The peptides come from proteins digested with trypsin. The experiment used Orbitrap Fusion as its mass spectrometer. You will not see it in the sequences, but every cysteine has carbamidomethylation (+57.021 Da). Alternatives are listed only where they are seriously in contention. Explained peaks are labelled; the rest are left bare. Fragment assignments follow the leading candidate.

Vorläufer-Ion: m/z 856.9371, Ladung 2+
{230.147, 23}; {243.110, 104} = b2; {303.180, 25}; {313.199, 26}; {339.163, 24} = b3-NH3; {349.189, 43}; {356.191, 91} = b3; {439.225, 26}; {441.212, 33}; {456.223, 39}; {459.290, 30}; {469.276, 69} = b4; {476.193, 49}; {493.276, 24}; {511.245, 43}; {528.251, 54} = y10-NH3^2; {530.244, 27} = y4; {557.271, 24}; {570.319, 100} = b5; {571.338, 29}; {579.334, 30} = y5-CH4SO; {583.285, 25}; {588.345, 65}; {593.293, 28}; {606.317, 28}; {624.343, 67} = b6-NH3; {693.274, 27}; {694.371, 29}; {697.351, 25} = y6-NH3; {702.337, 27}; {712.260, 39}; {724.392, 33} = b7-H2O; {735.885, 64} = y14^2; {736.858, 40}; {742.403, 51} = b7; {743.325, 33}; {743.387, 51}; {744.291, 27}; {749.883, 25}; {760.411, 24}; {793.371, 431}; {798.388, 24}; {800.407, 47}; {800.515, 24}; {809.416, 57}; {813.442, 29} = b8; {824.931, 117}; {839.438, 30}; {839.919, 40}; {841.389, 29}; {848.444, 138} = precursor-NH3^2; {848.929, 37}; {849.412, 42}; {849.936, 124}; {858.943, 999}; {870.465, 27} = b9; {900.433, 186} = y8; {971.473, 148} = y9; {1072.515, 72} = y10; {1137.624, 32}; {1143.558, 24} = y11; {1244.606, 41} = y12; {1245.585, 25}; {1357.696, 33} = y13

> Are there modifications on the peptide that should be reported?
Yes. What should be reported: oxidation on M13.

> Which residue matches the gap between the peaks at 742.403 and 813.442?
Taking the difference yields 71.039, in agreement with alanine (A), residue mass 71.037.

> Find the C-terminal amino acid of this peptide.
Arginine [R].

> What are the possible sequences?
NQLLTATAGEAIM[Oxidation]AHR [99%]

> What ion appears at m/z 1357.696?
Ion: y13. m/z: 1357.696. Corresponds to the last 13 residues (LTATAGEAIMAHR), charge 1+.